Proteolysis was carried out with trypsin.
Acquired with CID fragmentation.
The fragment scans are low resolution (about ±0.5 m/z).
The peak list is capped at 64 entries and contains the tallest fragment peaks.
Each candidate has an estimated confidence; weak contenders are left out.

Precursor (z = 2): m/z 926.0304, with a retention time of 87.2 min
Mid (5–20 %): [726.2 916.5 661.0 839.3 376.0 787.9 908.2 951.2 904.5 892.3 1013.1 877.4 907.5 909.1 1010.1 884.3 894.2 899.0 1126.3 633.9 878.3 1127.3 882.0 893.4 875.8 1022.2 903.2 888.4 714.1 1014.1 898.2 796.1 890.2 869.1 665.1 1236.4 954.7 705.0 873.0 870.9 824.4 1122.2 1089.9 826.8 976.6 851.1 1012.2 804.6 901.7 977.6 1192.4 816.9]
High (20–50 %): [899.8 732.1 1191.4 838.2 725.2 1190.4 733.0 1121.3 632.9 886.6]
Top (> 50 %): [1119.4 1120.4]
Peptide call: VPYDWAPAILPVQILR (0.90)
Mods: none | Monoisotopic mass: 1850.0454 Da | Precursor mass error: +0.4 ppm | Backbone bonds with an ion: 6 of 15 | Neutral mass: 1850.046 Da
Marked peaks: 632.9 -> a_5, 661.0 -> b_5, 714.1 -> b_6-H2O, 725.2 -> y_6, 732.1 -> b_6, 838.2 -> y_7, 839.3 -> y_7 isotope, 882.0 -> b_8-H2O, 951.2 -> y_8, 1013.1 -> b_9, 1014.1 -> b_9 isotope, 1022.2 -> y_9, 1119.4 -> y_10, 1126.3 -> b_10, 1190.4 -> y_11